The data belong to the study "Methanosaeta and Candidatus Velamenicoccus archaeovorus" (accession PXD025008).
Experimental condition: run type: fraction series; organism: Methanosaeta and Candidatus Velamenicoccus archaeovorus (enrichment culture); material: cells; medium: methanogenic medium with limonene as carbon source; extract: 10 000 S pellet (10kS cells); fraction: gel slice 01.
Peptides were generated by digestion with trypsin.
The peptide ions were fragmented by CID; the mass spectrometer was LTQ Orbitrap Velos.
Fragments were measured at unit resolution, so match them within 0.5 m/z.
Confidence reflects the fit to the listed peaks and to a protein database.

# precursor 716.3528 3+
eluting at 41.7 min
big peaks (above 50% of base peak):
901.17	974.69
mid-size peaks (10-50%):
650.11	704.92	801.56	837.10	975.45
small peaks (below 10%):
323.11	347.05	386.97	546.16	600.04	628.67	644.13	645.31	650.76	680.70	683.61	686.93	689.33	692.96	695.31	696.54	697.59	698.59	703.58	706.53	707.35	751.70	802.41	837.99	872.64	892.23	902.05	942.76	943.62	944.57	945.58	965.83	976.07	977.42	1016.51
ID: AQM(ox)GAATFTIYESDGATLRK, probable
Modifications: oxidation on M3; Chemical formula: C92H147N25O32S; Precursor mass error: +0.0 ppm; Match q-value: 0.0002; Residues the ladder does not order: A1-Q2, T7-D14, G15-K20
What each peak is:
ion	m/z
y18 2+	974.69
y17 2+	901.17
y15 2+	837.10
y14 2+	801.56
y18 3+	650.11
y16 2+	872.64
y6	645.31
b3	347.05